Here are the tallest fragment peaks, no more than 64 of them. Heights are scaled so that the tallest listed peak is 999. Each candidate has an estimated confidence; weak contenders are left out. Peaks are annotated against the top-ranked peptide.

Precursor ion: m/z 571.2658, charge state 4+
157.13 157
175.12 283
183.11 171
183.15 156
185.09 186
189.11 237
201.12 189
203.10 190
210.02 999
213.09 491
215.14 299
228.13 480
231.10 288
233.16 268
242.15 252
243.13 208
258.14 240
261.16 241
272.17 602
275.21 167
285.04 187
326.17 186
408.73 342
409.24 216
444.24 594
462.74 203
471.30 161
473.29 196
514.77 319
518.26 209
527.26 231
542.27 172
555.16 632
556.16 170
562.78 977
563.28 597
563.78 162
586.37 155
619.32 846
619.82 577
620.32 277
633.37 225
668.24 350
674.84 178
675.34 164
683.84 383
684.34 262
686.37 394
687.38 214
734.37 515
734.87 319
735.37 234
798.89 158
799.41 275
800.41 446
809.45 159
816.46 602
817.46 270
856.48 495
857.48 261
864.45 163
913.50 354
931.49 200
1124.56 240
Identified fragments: 175.12 -> y1 | 213.09 -> y3^2 | 555.16 -> y8^2 | 619.32 -> y9^2 | 800.41 -> y11^2 | 228.13 -> b2 | 285.04 -> b5^2 | 864.45 -> b7 | 799.41 -> b12^2 | 210.02 -> b2-18 | 686.37 -> b11-98^2
Candidate peptides:
* NIKLVDT[+79.9663]T[+79.9663]EQS[+79.9663]KIFIHR - 0.65
* something else - 0.35
Precursor neutral mass: 2281.034 Da

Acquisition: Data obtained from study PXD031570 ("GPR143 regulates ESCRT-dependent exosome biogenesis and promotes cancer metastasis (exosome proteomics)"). The biological source of the sample is Homo sapiens. Sample details: strain: MCF7; material: exosomes. Instrument | Q Exactive. Fragment tolerance: 0.5 m/z.